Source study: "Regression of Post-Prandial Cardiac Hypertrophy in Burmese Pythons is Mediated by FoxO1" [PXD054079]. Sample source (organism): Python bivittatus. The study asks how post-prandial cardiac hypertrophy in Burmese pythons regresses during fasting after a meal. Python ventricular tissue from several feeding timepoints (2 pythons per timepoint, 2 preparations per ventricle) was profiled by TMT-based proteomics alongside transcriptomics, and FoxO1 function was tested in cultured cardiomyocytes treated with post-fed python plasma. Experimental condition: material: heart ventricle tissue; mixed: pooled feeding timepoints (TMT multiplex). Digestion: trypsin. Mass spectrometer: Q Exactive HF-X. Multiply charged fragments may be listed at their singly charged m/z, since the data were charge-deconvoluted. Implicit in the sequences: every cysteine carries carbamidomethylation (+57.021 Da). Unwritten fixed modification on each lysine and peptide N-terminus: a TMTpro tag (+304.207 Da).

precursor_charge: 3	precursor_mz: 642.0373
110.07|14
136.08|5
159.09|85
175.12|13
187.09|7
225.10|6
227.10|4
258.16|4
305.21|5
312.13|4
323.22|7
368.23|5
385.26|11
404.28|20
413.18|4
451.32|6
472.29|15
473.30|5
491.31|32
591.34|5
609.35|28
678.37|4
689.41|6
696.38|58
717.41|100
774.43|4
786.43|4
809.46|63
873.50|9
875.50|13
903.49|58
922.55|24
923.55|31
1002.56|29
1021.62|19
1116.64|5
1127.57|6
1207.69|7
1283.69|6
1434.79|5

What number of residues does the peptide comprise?
14 residues long.

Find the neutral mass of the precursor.
Take the m/z, subtract 1.00728, multiply what remains by 3, and you get 1923.090 Da.

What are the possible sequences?
VSPEWVILSHSPLR
Probability correct: 0.99

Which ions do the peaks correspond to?
ion	m/z
b4	717.41
imm(W)	159.09
y7	809.46
b5	903.49
y6	696.38
b2	491.31
b6	1002.56
y5	609.35
y8	922.55
b1	404.28
y9	1021.62
y4	472.29
imm(H)	110.07
y1	175.12
b13++	875.50
y3	385.26
y10	1207.69
int SH	225.10
a4	689.41
y3-NH3	368.23
intact tag	305.21
y5-H2O	591.34
b2-H2O	473.30
b10-H2O	1434.79
int SHS	312.13
int PE	227.10
int PEW	413.18
y6-H2O	678.37

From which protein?
Haloacid dehalogenase-like hydrolase domain-containing 5 (HDHD5, A0A9F2RAV0), residues 28 to 41.